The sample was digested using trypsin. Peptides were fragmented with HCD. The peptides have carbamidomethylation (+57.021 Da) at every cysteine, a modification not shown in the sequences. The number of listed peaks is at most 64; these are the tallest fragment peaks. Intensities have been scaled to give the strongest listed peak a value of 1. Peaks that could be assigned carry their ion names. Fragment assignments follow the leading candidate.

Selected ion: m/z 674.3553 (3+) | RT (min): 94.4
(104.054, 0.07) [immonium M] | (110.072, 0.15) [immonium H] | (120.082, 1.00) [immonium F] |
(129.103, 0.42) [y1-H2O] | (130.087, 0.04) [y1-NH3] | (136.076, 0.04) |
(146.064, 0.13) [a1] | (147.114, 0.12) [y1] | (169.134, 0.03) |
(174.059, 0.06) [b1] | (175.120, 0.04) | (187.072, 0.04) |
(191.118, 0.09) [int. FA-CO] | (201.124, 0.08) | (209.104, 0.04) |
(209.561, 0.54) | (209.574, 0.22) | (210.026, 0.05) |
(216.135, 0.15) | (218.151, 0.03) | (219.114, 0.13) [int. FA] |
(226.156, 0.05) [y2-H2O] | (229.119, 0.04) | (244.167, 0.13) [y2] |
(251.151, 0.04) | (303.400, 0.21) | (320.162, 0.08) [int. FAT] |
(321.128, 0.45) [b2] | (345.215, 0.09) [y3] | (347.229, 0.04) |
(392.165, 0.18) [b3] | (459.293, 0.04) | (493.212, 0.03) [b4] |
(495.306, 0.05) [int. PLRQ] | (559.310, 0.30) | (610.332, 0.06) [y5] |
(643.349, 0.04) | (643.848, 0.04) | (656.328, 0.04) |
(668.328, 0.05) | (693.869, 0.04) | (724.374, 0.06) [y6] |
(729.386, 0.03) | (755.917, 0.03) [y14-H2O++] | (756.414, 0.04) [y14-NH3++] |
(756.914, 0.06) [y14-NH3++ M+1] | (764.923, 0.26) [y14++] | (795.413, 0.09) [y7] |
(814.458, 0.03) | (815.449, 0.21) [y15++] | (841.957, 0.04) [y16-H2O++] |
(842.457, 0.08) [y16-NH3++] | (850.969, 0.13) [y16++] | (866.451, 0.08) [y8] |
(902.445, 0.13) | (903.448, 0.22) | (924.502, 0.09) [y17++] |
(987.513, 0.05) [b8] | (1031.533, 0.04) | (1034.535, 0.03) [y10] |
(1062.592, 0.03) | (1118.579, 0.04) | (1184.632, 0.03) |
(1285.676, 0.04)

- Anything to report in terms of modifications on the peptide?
  Yes. Reportable: acetylation on the N-terminus.

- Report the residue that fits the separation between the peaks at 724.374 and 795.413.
  Between the peaks lies a gap of 71.039, matching alanine (A), for which the residue mass is 71.037.

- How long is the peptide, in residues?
  The peptide has 18 residues.

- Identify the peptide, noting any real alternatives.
  (+42.01)-MFATPLRQPAAANHQTPK
Probability: 99%
Other candidates: -